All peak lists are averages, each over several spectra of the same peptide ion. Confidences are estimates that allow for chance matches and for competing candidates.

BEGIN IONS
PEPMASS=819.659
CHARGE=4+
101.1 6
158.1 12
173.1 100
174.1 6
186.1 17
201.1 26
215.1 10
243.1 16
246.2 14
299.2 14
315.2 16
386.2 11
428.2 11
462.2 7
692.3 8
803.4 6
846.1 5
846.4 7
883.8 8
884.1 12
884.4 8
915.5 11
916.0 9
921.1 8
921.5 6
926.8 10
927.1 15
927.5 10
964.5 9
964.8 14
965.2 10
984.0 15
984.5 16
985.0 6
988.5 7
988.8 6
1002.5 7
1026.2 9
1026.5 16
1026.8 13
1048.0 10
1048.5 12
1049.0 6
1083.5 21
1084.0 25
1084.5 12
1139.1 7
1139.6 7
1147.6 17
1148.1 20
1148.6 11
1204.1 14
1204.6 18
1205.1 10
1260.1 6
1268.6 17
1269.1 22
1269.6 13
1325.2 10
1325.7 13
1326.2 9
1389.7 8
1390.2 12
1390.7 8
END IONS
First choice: TVNALEIELQAQHNLRDSLENTLTESEAH
Reliability: 0.90
Not ruled out: -
Modified residues: none | Theoretical neutral mass: 3274.6066 Da | Bonds covered: 7 of 28 | Order not fixed by the main ion series: T1-V2, E8-R16, D17-H29
Identified fragments:
101.1	b2^2
173.1	a2
201.1	b2
315.2	b3
386.2	b4
846.1	y22^3
883.8	y23^3
916.0	b16^2
926.8	y24^3
964.5	y25^3 or b17-18^2
984.5	y9-17
1026.2	y27^3

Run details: The specimen is from Homo sapiens. The fragmentation method was HCD. Fragment m/z values are accurate only to about 0.5.